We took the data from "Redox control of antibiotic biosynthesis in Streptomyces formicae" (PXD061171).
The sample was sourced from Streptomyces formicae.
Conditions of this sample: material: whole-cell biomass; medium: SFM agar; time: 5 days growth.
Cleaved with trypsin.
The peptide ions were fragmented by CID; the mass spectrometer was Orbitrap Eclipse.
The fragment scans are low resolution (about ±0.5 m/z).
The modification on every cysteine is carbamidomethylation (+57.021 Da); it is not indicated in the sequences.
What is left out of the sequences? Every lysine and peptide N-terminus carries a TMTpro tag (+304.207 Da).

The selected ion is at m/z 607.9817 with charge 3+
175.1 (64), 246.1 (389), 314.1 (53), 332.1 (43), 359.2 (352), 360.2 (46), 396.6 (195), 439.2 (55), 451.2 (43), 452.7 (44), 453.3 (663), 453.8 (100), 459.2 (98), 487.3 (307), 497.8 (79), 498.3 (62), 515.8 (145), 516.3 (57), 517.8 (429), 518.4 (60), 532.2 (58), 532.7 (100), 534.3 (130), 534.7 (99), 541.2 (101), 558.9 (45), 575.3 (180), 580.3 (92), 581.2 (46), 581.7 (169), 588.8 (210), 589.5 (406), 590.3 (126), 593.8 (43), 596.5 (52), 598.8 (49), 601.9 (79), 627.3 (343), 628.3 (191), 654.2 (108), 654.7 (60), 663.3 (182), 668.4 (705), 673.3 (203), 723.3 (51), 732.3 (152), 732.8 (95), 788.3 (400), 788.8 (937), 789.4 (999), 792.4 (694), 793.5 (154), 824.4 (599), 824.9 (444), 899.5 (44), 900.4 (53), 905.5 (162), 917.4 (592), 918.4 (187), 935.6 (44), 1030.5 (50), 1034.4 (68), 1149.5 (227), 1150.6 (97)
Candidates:
  SAAEEIEDWQLAR (high, 99%)
Theoretical neutral mass: 1820.9229 Da
Precursor mass error: +0.2 ppm
Matched intensity: 65%
Backbone bonds with an ion: 10 of 12
Stretches of unproven order: S1-A3
Assignments: 788.8 = b11++, 668.4 = b9++, 792.4 = b5, 453.3 = b6++, 824.4 = b12++, 917.4 = y7, 517.8 = b7++, 788.3 = y6, 246.1 = y2, 359.2 = y3, 487.3 = y4, 1149.5 = b8, 673.3 = y5, 918.4 = y7 isotope, 663.3 = b4, 575.3 = b8++, 905.5 = b6, 793.5 = b5 isotope, 732.3 = b10++, 515.8 = y8++, 534.3 = b3, 459.2 = y7++, 1150.6 = b8 isotope, 580.3 = y9++, 601.9 = prec-H2O+++, 1034.4 = b7, 175.1 = y1, 900.4 = y7-NH3, 1030.5 = y8, 360.2 = y3 isotope, 899.5 = y7-H2O